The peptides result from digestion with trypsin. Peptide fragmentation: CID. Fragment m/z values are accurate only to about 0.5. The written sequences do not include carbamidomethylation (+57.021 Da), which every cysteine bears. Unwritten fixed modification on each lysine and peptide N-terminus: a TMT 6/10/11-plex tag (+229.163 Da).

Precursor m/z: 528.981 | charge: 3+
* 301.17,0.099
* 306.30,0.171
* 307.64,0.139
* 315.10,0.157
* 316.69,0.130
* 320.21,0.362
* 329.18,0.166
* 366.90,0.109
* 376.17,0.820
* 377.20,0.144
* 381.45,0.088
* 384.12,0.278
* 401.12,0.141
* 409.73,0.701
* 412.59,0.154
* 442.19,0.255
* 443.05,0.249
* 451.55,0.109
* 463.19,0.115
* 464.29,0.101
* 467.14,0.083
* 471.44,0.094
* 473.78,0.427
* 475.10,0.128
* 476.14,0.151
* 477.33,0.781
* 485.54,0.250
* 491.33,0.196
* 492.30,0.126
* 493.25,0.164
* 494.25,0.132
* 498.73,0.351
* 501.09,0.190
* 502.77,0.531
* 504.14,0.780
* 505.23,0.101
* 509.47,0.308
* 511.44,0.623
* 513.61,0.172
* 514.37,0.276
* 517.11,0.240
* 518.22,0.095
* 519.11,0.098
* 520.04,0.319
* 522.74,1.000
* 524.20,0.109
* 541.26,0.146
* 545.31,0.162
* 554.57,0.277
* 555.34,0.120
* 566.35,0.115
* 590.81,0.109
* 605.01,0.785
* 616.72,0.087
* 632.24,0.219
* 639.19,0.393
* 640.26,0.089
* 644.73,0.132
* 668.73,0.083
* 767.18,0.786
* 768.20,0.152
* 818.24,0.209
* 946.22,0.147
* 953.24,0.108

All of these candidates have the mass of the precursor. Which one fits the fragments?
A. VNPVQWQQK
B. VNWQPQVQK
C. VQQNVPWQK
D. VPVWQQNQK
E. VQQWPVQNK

Best fit: A
b and y ions matched: 13 for A, 4 for B, 4 for C, 3 for D and 3 for E.

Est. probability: 0.99
Peak identities: y3²⁺ (316.69), b4²⁺ (320.21), y1 (376.17), y1 13C (377.20), b5²⁺ (384.12), y4²⁺ (409.73), y5²⁺ (473.78), b6²⁺ (477.33), y2 (504.14), y2 13C (505.23), precursor-H2O³⁺ (522.74), b7²⁺ (541.26), b8²⁺ (605.01), y3 (632.24), b4 (639.19), b4 13C (640.26), b5 (767.18), b5 13C (768.20), y4 (818.24)